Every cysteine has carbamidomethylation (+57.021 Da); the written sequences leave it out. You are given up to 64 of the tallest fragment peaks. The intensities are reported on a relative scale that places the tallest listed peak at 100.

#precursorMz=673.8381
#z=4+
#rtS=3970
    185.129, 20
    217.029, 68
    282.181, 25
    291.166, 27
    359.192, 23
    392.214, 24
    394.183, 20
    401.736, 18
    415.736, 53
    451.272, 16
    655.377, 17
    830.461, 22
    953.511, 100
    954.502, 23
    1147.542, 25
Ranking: {"SKNHHLIVLAEGVM[+15.9949]HGEEFAAQMK": "less likely, 35%", "SKNHHLIVLAEGVMHGEEFAAQM[+15.9949]K": "less likely, 25%"}
The fragments leave the site open.
Precursor neutral mass: 2691.323 Da
Fragment annotation for the first candidate: b7^2 = 415.736; y10 = 1147.542; b6^2 = 359.192; b7 = 830.461

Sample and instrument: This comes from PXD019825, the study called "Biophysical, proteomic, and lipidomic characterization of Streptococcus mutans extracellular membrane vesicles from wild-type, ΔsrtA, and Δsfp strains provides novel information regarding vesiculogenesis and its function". Sample origin: Streptococcus mutans serotype C. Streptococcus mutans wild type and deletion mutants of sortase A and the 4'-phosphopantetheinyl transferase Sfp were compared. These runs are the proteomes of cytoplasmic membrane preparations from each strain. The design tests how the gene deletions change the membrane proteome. Sample conditions: material: cytoplasmic membrane; medium: Terleckyj defined medium; genotype: srtA deletion. The proteins underwent trypsin digestion. Spectra were acquired on Q Exactive HF.